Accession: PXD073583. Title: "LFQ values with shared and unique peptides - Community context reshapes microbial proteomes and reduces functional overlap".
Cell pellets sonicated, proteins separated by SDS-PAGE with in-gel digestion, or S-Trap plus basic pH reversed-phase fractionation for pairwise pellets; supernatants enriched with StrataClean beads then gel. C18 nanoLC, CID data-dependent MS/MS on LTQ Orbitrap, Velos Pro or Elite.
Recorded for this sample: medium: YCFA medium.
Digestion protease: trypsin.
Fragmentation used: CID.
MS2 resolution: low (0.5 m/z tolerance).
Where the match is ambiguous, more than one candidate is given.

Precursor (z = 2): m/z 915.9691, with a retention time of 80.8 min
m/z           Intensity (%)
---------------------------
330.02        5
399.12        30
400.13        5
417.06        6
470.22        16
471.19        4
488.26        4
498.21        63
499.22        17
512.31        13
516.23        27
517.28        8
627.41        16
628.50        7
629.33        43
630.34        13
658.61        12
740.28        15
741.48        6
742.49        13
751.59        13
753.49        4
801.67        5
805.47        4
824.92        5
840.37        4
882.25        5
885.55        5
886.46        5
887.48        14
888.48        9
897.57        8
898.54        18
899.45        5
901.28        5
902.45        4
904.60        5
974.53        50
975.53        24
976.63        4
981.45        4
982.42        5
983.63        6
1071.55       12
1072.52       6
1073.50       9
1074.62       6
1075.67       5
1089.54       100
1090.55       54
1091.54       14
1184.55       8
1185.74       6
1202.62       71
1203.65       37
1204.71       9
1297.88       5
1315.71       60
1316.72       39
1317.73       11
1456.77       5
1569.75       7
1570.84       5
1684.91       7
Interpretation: (pyro)-QAFSVLIDSFLDHLDK (99%)
PTMs: cyclisation to pyroglutamate on the N-terminus; Formula: C85H127N19O26; Protein: Radical SAM superfamily enzyme, MoaA/NifB/PqqE/SkfB family (SAMN02745229_00453, A0A1M5T0C9); Residues: 14-29; Taxon: Butyrivibrio fibrisolvens
Matched peaks: 330.02 -> b3+; 399.12 -> b4-H2O+; 417.06 -> b4+; 488.26 -> a5+; 498.21 -> b5-H2O+; 512.31 -> y4+; 516.23 -> b5+; 517.28 -> b5+ iso1; 627.41 -> y5+; 628.50 -> y5+ iso1; 629.33 -> b6+; 630.34 -> b6+ iso1; 658.61 -> y11++; 740.28 -> y6+; 741.48 -> y6+ iso1; 742.49 -> b7+; 751.59 -> y13++; 824.92 -> y14++; 840.37 -> b8-NH3+; 887.48 -> y7+; 888.48 -> y7+ iso1; 974.53 -> y8+; 975.53 -> y8+ iso1; 1071.55 -> y9-H2O+; 1073.50 -> b10-H2O+; 1089.54 -> y9+; 1090.55 -> y9+ iso1; 1184.55 -> y10-H2O+; 1185.74 -> y10-H2O+ iso1; 1202.62 -> y10+; 1203.65 -> y10+ iso1; 1315.71 -> y11+; 1316.72 -> y11+ iso1; 1456.77 -> b13+; 1569.75 -> b14+; 1570.84 -> b14+ iso1; 1684.91 -> b15+